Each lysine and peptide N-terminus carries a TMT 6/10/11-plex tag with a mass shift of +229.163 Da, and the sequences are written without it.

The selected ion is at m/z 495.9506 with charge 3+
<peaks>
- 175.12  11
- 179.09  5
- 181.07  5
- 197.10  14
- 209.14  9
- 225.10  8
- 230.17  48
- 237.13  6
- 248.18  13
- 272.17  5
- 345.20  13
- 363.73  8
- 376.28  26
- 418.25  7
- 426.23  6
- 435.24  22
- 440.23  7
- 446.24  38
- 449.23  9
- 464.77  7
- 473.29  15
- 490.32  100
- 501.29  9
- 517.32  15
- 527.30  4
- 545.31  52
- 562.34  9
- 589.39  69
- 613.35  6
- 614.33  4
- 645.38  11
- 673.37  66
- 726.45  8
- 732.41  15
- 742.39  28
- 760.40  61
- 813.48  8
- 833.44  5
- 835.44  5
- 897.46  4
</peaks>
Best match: DTVQSHVNK
Conf.: 0.99
Not ruled out: none close
Modified residues: only the fixed ones
Chemical formula: C58[13C]8H110N16[15N]2O20
Theoretical neutral mass: 1484.8353 Da
Error: -3.6 ppm
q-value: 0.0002
Organism: Drosophila melanogaster
Measured neutral mass: 1484.830 Da
Order not fixed by the main ion series: none
Ion assignments: 490.32 = y2, 589.39 = y3, 673.37 = b4, 760.40 = b5, 545.31 = b3, 230.17 = intact tag, 446.24 = b2, 742.39 = b5-H2O, 376.28 = y1, 732.41 = a5, 517.32 = a3, 473.29 = y2-NH3, 197.10 = int(SH-CO), 345.20 = b1, 645.38 = a4, 209.14 = int(HV-CO), 449.23 = b6^2+, 726.45 = y4, 225.10 = int(SH), 813.48 = y5, 363.73 = y4^2+, 418.25 = a2, 440.23 = b6-H2O^2+, 237.13 = int(HV), 527.30 = b3-H2O, 897.46 = b6

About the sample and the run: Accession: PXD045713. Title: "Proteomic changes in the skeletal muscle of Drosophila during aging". The sample was obtained from Drosophila melanogaster. Recorded for this sample: run type: fraction series; strain: w1118; material: thorax (skeletal muscle), male; mixed conditions: age 1 week and 8 weeks; fraction: 10. The proteins underwent trypsin digestion. Fragmentation: HCD; instrument: Orbitrap Fusion.